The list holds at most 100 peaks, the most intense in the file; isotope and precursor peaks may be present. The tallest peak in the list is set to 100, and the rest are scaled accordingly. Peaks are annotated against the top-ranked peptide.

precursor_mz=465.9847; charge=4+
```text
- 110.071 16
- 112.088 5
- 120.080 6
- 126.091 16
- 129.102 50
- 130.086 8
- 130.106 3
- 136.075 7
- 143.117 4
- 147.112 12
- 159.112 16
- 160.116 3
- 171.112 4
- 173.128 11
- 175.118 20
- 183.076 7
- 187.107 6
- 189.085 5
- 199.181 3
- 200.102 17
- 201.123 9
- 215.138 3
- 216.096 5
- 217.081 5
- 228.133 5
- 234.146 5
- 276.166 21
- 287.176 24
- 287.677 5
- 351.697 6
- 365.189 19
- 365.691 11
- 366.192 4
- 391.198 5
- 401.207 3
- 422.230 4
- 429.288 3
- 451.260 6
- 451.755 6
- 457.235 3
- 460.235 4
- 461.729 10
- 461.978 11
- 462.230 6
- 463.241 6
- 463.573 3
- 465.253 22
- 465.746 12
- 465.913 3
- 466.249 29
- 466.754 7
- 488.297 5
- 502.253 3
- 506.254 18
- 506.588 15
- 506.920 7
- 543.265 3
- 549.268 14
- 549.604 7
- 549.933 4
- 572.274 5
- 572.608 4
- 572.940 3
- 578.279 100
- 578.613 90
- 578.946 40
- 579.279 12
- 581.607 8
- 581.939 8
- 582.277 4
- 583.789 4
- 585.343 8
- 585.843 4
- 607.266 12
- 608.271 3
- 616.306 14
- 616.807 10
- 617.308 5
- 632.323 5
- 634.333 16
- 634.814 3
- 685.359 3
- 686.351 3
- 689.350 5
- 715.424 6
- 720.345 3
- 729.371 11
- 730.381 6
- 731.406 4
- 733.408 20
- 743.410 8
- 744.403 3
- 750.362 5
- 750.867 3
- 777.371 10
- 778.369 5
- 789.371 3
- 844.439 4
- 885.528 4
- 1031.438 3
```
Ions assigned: immonium R-NH3 112.088, y1 175.118, y4++ 287.176, y4++ 13C 287.677, y5++ 351.697, p-NH3++++ 461.729, p-NH3++++ 13C 461.978, p-NH3++++ 13C2 462.230, y11+++ 463.241, y11+++ 13C 463.573, y12+++ 506.254, y12+++ 13C 506.588, y12+++ 13C2 506.920, y13+++ 549.268, y13+++ 13C 549.604, y13+++ 13C2 549.933, y14+++ 578.279, y14+++ 13C 578.613, y14+++ 13C2 578.946, y14+++ 13C3 579.279, y10++ 616.306, y10++ 13C 616.807, y10++ 13C2 617.308, y5-NH3 685.359, y12-NH3++ 750.362, y12-NH3++ 13C 750.867
Best candidate: KSEERPMTAEELRER
Assignment confidence: 99%
Modified residues: none
Elemental formula: C75H129N25O28S
Precursor mass error: -3.4 ppm
Matched intensity: 43%
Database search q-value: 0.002
From protein: Protein SPT2 homolog (SPTY2D1, Q68D10)

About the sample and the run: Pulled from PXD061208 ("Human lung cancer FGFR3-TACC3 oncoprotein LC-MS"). Derived from Homo sapiens. The study looks for interaction partners that may mediate oncogenesis driven by the FGFR3-TACC3 fusion in lung cancer. FLAG immunoprecipitates from A549 cells expressing FGFR3 or one of two FGFR3-TACC3 fusion variants (FTS, FTL) were analysed by label-free quantitative proteomics. Sample conditions: strain: A549; material: cell lysate immunoprecipitate; genotype: FGFR3 overexpression; extract: anti-FLAG immunoprecipitation. Peptides were produced with trypsin as the protease. The instrument was Orbitrap Exploris 480, and the fragmentation method was HCD.